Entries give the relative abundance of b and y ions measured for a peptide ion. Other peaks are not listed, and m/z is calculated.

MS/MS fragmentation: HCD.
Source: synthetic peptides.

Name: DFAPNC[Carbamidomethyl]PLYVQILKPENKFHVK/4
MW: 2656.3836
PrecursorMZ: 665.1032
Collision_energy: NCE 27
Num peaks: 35
147.11 18 y1
246.18 22 y2
263.10 728 b2
334.14 220 b3
383.24 15 y3
386.73 26 y6²⁺
431.19 4 b4
451.61 12 y11³⁺
494.29 19 y12³⁺
499.77 38 y8²⁺
527.32 35 y13³⁺
530.31 18 y4
563.82 39 y9²⁺
581.67 16 y14³⁺
620.36 81 y10²⁺
651.72 74 y16³⁺
676.91 125 y11²⁺
705.06 55 y17³⁺
705.27 23 b6
740.94 203 y12²⁺
743.07 16 y18³⁺
775.42 999 y19³⁺
790.47 123 y13²⁺
799.10 227 y20³⁺
802.32 5 b7
872.00 95 y14²⁺
915.40 24 b8
928.54 16 y15²⁺
977.07 193 y16²⁺
998.54 95 y8
1057.08 74 y17²⁺
1078.47 8 b9
1114.11 34 y18²⁺
1126.64 18 y9
1239.72 12 y10

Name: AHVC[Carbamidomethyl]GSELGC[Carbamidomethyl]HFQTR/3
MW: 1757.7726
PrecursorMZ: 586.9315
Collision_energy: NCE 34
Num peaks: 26
175.12 119 y1
209.10 999 b2
276.17 75 y2
308.17 263 b3
344.68 147 y5²⁺
404.23 165 y3
424.70 26 y6²⁺
453.21 58 y7²⁺
509.75 132 y8²⁺
551.29 379 y4
574.27 23 y9²⁺
617.79 32 y10²⁺
646.30 113 y11²⁺
688.35 252 y5
726.31 368 y12²⁺
741.30 115 b7
742.31 30 b13²⁺
775.85 198 y13²⁺
848.38 125 y6
854.38 21 b8
905.40 511 y7
911.40 24 b9
1018.49 208 y8
1147.53 34 y9
1234.56 60 y10
1291.58 109 y11

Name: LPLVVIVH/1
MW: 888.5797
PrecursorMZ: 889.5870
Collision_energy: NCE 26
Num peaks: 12
156.08 186 y1
255.15 106 y2
324.23 60 b3
368.23 270 y3
423.30 173 b4
467.30 150 y4
522.36 879 b5
566.37 88 y5
635.45 999 b6
679.45 46 y6
734.52 758 b7
776.50 30 y7

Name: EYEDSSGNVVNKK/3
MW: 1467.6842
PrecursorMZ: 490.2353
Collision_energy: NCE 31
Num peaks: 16
147.11 131 y1
275.21 59 y2
293.11 72 b2
379.73 128 y7²⁺
389.25 153 y3
423.25 361 y8²⁺
466.76 591 y9²⁺
488.32 225 y4
524.28 999 y10²⁺
587.39 99 y5
588.80 640 y11²⁺
670.33 73 y12²⁺
701.43 72 y6
758.45 138 y7
845.48 95 y8
932.52 25 y9

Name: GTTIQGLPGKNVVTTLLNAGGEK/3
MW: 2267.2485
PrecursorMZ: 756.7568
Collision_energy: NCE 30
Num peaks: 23
147.11 39 y1
260.12 42 b3
333.18 57 y3
373.21 127 b4
390.20 166 y4
461.24 179 y5
534.30 33 b11²⁺
575.28 396 y6
583.83 109 b12²⁺
671.37 146 b7
688.36 761 y7
799.45 641 y16²⁺
801.45 332 y8
855.99 53 y17²⁺
884.50 218 y18²⁺
902.49 349 y9
940.04 318 b19²⁺
948.53 194 y19²⁺
1003.54 999 y10
1067.58 103 b11
1102.61 436 y11
1166.65 113 b12
1315.72 53 y13

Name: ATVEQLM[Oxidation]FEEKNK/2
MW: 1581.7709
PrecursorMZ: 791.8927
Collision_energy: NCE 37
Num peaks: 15
147.11 292 y1
173.09 585 b2
261.16 999 y2
272.16 90 b3
389.25 554 y3
401.20 325 b4
518.29 425 y4
529.26 158 b5
647.34 431 y5
656.32 56 y10²⁺
794.40 684 y6
941.44 504 y7
1054.52 294 y8
1182.58 79 y9
1311.62 78 y10

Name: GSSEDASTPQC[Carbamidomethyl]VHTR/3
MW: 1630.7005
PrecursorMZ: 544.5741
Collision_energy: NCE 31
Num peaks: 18
145.06 119 b2
175.12 76 y1
276.17 68 y2
361.14 17 b4
400.70 29 y6²⁺
413.23 126 y3
449.22 999 y7²⁺
499.75 250 y8²⁺
543.26 202 y9²⁺
578.78 229 y10²⁺
636.29 408 y11²⁺
672.32 208 y5
700.81 102 y12²⁺
744.33 113 y13²⁺
800.38 61 y6
897.44 505 y7
998.48 46 y8
1085.52 41 y9

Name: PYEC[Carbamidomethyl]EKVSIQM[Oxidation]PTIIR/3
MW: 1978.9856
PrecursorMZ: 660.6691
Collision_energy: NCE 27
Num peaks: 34
175.12 94 y1
261.12 300 b2
288.20 22 y2
300.20 153 y5²⁺
373.72 63 y6²⁺
390.17 125 b3
401.29 18 y3
437.74 128 y7²⁺
453.70 75 b7²⁺
494.29 31 y8²⁺
497.22 29 b8²⁺
502.33 25 y4
550.20 28 b4
553.76 29 b9²⁺
599.39 923 y5
617.79 154 b10²⁺
651.38 95 y11²⁺
679.24 105 b5
691.31 172 b11²⁺
715.91 31 y12²⁺
746.42 326 y6
795.92 375 y13²⁺
807.33 101 b6
860.44 999 y14²⁺
874.48 260 y7
903.44 20 b15²⁺
906.40 68 b7
941.97 756 y15²⁺
987.57 70 y8
993.43 54 b8
1074.60 280 y9
1106.52 72 b9
1173.67 89 y10
1234.58 24 b10

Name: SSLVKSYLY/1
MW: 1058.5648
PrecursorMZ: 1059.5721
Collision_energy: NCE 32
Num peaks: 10
175.07 54 b2
288.16 999 b3
295.17 53 y2
387.22 432 b4
515.32 101 b5
602.35 520 b6
673.36 416 y5
765.41 192 b7
772.42 64 y6
878.50 120 b8